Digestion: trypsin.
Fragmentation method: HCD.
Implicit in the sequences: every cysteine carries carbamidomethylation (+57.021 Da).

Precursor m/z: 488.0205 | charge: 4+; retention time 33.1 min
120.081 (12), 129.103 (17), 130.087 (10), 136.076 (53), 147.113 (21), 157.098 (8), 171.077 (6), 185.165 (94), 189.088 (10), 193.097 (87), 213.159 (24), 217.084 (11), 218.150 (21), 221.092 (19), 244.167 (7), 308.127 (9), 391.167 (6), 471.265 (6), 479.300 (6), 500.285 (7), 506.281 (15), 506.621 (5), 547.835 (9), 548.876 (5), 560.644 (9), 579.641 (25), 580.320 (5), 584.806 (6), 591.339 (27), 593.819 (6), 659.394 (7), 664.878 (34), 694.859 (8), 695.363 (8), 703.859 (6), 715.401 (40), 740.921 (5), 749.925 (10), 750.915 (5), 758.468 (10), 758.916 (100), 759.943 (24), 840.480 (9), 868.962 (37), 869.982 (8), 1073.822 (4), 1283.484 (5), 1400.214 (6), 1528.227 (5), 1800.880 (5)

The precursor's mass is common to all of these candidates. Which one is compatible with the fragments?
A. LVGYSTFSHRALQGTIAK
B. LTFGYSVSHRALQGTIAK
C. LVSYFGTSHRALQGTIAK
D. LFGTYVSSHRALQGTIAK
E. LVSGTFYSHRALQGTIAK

It's A: LVGYSTFSHRALQGTIAK. Totals of matched b and y ions: 11 for A, 5 for B, 8 for C, 5 for D and 8 for E.

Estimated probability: 99%
Identified fragments: 120.081 = Imm-F, 129.103 = y1-H2O, 130.087 = y1-NH3, 136.076 = Imm-Y, 147.113 = y1, 157.098 = VG internal, 171.077 = ST-H2O internal, 185.165 = a2, 189.088 = ST internal, 193.097 = GY-CO internal, 213.159 = b2, 218.150 = y2, 221.092 = GY internal, 308.127 = GYS internal, 479.300 = y9^2, 506.281 = y14^3, 579.641 = y16^3, 591.339 = y11^2, 664.878 = y12^2, 715.401 = y13^2, 758.916 = y14^2, 868.962 = y16^2